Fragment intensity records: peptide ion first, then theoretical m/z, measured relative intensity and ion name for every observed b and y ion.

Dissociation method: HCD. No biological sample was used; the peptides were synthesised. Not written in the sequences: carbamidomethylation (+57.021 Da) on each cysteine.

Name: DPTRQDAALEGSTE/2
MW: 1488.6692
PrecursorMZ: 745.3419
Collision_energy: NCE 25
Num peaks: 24
148.060 178 y1
213.087 99 b2
249.108 935 y2
314.135 210 b3
336.140 130 y3
393.162 155 y4
470.236 166 b4
484.743 246 b9++
522.204 374 y5
549.265 412 b10++
577.775 255 b11++
598.294 198 b5
621.291 169 b12++
635.288 368 y6
671.815 110 b13++
706.325 109 y7
713.321 303 b6
784.358 307 b7
855.396 760 b8
968.480 942 b9
1097.522 999 b10
1154.544 568 b11
1176.549 107 y11
1241.576 534 b12

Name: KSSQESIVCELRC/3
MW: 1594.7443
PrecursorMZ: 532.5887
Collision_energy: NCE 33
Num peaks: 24
179.048 157 y1
216.134 13 b2
224.620 3 y3++
280.637 22 b5++
303.166 11 b3
324.153 42 b6++
335.150 112 y2
369.157 115 y5++
418.691 41 y6++
430.230 4 b8++
431.225 43 b4
448.234 300 y3
560.267 124 b5
577.276 381 y4
647.299 315 b6
647.300 315 y10++
709.359 16 b12++
737.307 999 y5
760.384 431 b7
836.375 377 y6
859.452 81 b8
949.459 27 y7
1036.491 8 y8
1148.525 6 b10

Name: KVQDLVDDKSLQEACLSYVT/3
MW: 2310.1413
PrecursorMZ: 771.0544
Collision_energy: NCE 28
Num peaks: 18
120.066 921 y1
219.134 978 y2
228.171 112 b2
356.229 173 b3
382.197 154 y3
471.256 211 b4
584.340 233 b5
621.340 244 b11++
685.370 235 b12++
749.891 366 b13++
785.410 917 b14++
798.436 286 b7
865.425 962 b15++
913.463 336 b8
921.967 537 b16++
965.483 999 b17++
1047.015 616 b18++
1096.549 77 b19++

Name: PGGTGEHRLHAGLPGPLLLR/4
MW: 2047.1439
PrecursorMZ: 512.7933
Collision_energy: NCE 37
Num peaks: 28
155.081 308 b2
175.119 280 y1
212.103 71 b3
288.203 132 y2
306.216 428 y5++
313.151 50 b4
334.726 22 y6++
348.177 225 b10+++
371.856 162 b11+++
383.253 469 y7++
390.864 496 b12+++
396.691 71 b8++
401.287 413 y3
428.558 34 b13+++
453.233 52 b9++
499.215 19 b6
514.371 360 y4
521.763 468 b10++
557.281 175 b11++
585.792 976 b12++
611.424 626 y5
642.334 312 b13++
668.445 999 y6
719.371 143 b15++
765.498 848 y7
792.375 68 b8
905.459 78 b9
935.604 27 y9

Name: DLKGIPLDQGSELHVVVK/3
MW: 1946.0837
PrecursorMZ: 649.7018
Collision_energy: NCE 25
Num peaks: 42
147.113 134 y1
229.118 37 b2
246.181 85 y2
312.689 69 b6++
345.250 70 y3
347.734 27 y6++
357.213 39 b3
369.231 13 b7++
414.235 82 b4
426.745 59 b8++
444.318 65 y4
455.771 60 y8++
484.282 108 y9++
490.774 13 b9++
519.285 69 b10++
527.319 577 b5
548.311 211 y10++
562.801 32 b11++
581.377 104 y5
605.825 145 y11++
624.372 59 b6
627.322 24 b12++
662.367 25 y12++
694.461 98 y6
710.893 999 y13++
737.456 140 b7
752.394 105 b14++
767.435 66 y14++
795.946 353 y15++
801.928 102 b15++
823.504 82 y7
851.462 180 b16++
852.483 261 b8
859.994 103 y16++
900.996 101 b17++
910.536 89 y8
967.557 195 y9
980.541 26 b9
1037.563 30 b10
1095.616 43 y10
1210.643 33 y11
1253.637 15 b12

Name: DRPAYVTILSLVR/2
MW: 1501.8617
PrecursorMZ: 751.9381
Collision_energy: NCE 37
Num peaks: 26
175.119 365 y1
272.135 300 b2
274.187 26 y2
387.271 14 y3
402.206 34 b7++
440.225 11 b4
458.748 21 b8++
474.303 50 y4
558.806 14 b10++
587.388 50 y5
603.289 21 b5
616.374 36 y11++
694.425 999 y12++
700.472 57 y6
702.357 25 b6
801.519 177 y7
803.405 67 b7
900.588 126 y8
916.489 70 b8
1029.573 29 b9
1063.651 106 y9
1116.605 52 b10
1134.688 65 y10
1229.689 43 b11
1231.741 416 y11
1328.757 27 b12

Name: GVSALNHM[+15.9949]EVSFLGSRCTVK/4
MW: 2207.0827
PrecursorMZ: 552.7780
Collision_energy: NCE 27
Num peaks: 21
147.113 34 y1
157.097 144 b2
244.129 23 b3
315.166 7 b4
510.587 15 y13+++
534.287 44 y9++
556.273 34 y14+++
577.803 41 y10++
594.287 83 y15+++
627.337 22 y11++
631.982 150 y16+++
655.661 140 y17+++
684.672 999 y18+++
688.000 10 b19+++
691.858 16 y12++
765.376 30 y13++
807.414 18 y7
833.906 25 y14++
890.927 24 y15++
920.498 11 y8
947.469 6 y16++

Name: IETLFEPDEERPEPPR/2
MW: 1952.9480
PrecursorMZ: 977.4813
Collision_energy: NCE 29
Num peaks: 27
175.119 118 y1
243.134 104 b2
272.172 19 y2
344.182 163 b3
369.224 999 y3
457.266 65 b4
505.257 423 y8++
595.320 201 y5
604.334 39 b5
611.297 637 y10++
675.818 45 y11++
733.377 96 b6
749.352 57 y12++
751.421 153 y6
805.894 50 y13++
856.418 386 y14++
880.464 112 y7
1009.506 167 y8
1074.499 18 b9
1203.542 45 b10
1221.586 91 y10
1350.628 18 y11
1359.643 104 b11
1456.695 22 b12
1497.697 27 y12
1585.738 483 b13
1779.844 24 b15

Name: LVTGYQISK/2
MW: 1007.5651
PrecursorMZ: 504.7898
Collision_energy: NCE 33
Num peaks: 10
147.113 160 y1
213.160 340 b2
234.145 96 y2
347.229 114 y3
398.714 23 y7++
475.287 61 y4
638.351 79 y5
695.372 218 y6
796.420 999 y7
895.488 105 y8